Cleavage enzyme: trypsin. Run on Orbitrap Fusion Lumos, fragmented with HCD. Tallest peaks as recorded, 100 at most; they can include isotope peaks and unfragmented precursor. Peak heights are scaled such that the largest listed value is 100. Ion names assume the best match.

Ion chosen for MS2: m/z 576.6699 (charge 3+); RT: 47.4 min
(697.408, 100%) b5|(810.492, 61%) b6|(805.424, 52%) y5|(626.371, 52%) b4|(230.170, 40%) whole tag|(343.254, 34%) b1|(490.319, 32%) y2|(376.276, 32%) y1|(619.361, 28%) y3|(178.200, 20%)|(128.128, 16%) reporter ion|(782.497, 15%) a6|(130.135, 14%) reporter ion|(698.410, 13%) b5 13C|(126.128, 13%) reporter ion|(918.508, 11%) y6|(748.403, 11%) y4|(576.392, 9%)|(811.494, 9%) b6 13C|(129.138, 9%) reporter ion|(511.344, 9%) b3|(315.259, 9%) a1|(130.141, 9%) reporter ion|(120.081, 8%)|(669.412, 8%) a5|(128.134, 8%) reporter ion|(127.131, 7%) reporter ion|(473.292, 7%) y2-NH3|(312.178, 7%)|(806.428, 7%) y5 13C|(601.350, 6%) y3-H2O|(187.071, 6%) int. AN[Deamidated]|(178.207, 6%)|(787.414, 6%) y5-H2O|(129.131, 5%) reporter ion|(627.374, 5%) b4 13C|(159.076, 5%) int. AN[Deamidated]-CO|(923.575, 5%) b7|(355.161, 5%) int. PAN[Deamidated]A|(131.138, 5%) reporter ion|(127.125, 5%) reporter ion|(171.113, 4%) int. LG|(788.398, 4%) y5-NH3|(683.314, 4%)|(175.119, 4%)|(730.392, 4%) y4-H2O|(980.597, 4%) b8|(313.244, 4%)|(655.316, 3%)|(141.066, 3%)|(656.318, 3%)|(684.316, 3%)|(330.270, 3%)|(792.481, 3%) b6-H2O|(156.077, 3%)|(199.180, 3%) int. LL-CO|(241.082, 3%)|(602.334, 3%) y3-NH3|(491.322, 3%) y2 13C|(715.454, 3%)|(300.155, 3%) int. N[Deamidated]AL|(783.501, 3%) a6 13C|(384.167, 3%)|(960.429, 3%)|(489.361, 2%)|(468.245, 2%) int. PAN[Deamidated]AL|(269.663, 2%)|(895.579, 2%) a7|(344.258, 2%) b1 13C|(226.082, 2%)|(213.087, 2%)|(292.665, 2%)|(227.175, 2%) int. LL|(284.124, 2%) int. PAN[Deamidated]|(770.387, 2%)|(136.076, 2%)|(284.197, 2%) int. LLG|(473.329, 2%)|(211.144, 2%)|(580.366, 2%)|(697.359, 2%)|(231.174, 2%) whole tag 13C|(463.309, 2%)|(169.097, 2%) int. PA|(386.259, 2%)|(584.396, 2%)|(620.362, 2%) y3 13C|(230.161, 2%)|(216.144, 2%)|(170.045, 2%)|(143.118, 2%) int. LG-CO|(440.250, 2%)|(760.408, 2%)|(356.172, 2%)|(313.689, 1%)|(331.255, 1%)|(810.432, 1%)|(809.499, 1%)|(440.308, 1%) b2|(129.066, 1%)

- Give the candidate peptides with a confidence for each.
  [TMT6plex]-LPAN[Deamidated]ALLGEENK[TMT6plex] (0.99)